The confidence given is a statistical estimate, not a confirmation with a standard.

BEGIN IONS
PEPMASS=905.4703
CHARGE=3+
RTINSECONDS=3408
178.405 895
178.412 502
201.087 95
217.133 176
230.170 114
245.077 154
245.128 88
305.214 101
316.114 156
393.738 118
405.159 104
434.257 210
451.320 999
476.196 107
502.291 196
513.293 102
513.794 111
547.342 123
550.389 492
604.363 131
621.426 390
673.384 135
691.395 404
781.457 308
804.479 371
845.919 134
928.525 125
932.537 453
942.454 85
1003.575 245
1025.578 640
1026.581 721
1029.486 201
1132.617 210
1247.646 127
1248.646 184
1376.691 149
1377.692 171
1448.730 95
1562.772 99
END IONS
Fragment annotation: {"int AE": 201.087, "int PF-28": 217.133, "int ED": 245.077, "int PF": 245.128, "cleaved tag": 305.214, "int AED": 316.114, "int PFC[Carbamidomethyl]": 405.159, "b1": 434.257, "y1": 451.320, "int PFC[Carbamidomethyl]A": 476.196, "y6^2": 513.293, "y6^2 M+1": 513.794, "b2": 547.342, "y2": 550.389, "b3": 604.363, "y3": 621.426, "b4-18": 673.384, "b4": 691.395, "y4": 781.457, "b5": 804.479, "y5": 928.525, "b6": 932.537, "b7": 1003.575, "y6": 1025.578, "y6 M+1": 1026.581, "b8": 1132.617, "b9": 1247.646, "b9 M+1": 1248.646, "b10": 1376.691, "b10 M+1": 1377.692}
Proposed peptides:
  [TMTpro]-ELGSLQAEDEANQPFC[Carbamidomethyl]AVK[TMTpro]	99%
PTMs: a TMTpro tag on the N-terminus, carbamidomethylation on C16 and a TMTpro tag on K19; Calculated monoisotopic mass: 2713.3878 Da; Precursor mass error: +0.5 ppm; Backbone bonds with an ion: 16 of 18; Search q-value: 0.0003; Organism: Homo sapiens; Peptide ends: one end was not made by the enzyme; Residues whose order the peaks leave open: A11-Q13

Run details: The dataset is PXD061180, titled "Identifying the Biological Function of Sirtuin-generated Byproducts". The specimen is from Homo sapiens. Recorded for this sample: strain: HCT116; material: cell lysate; extract: soluble fraction after 48-58 °C heat gradient; multiplexed treatments: water control, O-acetyl-ADP-ribose, ADP-ribose, nicotinamide, NAD, AMP (1 mM each). Protein digestion was performed with trypsin. Instrument: Orbitrap Fusion Lumos; fragmentation: HCD.